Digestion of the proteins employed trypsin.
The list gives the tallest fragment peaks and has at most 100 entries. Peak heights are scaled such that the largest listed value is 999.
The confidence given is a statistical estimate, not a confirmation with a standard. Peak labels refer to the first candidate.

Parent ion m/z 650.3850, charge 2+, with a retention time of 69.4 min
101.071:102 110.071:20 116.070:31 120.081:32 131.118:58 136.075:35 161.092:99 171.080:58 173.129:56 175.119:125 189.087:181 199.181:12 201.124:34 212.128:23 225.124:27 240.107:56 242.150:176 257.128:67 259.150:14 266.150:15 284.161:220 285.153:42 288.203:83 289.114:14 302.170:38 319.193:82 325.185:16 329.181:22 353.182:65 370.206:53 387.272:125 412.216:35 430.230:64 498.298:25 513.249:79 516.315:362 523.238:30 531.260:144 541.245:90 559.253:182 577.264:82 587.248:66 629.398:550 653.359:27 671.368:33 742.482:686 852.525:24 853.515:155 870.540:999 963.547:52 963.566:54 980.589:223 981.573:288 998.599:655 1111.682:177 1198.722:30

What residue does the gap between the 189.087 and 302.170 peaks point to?
With a residue mass of 113.084, leucine or isoleucine (L/I) matches the gap of 113.083.

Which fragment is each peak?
{"175.119": "y1", "288.203": "y2", "387.272": "y3", "516.315": "y4", "629.398": "y5", "742.482": "y6", "870.540": "y7", "998.599": "y8", "1111.682": "y9", "1198.722": "y10", "189.087": "b2", "302.170": "b3", "430.230": "b4", "671.368": "b6", "498.298": "y4-H2O", "852.525": "y7-H2O", "853.515": "y7-NH3", "980.589": "y8-H2O", "981.573": "y8-NH3", "284.161": "b3-H2O", "412.216": "b4-H2O", "653.359": "b6-H2O", "161.092": "a2", "173.129": "SL-CO internal", "201.124": "SL internal", "242.150": "LQ internal", "329.181": "SLQ internal", "370.206": "LQQ internal", "101.071": "imm. Q"}

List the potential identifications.
TSLQQLIEVLR
Certainty: 99%

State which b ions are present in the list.
b2, b3, b4 and b6.

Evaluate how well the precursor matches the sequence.
Error in ppm: -0.3 (calculated m/z 650.3852).

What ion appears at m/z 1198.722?
You are looking at y10 at m/z 1198.722, which corresponds to the last 10 residues (SLQQLIEVLR), charge 1+.